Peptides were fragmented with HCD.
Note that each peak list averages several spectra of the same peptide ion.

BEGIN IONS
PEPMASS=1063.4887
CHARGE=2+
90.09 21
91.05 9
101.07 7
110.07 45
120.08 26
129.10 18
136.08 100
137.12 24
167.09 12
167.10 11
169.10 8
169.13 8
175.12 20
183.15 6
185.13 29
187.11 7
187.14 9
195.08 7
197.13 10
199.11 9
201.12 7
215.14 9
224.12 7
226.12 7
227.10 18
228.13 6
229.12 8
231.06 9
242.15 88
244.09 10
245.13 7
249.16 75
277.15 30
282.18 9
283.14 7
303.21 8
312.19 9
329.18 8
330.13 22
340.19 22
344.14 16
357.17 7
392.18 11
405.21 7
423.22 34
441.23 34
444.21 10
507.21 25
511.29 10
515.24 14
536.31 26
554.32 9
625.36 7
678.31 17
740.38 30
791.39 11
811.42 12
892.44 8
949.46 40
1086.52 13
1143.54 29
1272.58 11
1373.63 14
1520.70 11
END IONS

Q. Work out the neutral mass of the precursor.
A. 2124.963 Da, from (m/z − 1.00728) × 2.

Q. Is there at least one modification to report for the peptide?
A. Yes, modified as follows: a heavy SILAC label on R19.

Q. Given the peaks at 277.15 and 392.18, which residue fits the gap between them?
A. Spacing 115.03 -> aspartate (D), residue mass 115.03.

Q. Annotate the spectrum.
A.
ion	m/z
imm H	110.07
imm F	120.08
imm Y	136.08
y1	185.13
int. TL-CO	187.14
int. TL-H2O	197.13
int. ID-CO	201.12
int. TL	215.14
int. ID	229.12
int. DD	231.06
y2	242.15
a2	249.16
b2	277.15
int. DDV	330.13
int. IDD	344.14
y3	357.17
b3	392.18
y4	444.21
b4	507.21
y5	515.24
y6	678.31
y7	791.39
y8	892.44
y9	949.46
y10	1086.52
y11	1143.54
y12	1272.58
y13	1373.63
y14	1520.70

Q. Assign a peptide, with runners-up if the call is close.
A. YIDDVFTEGHGTLYASDGR[Label:13C(6)15N(4)] - near certain, 99%

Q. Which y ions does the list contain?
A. y1, y2, y3, y4, y5, y6, y7, y8, y9, y10, y11, y12, y13 and y14.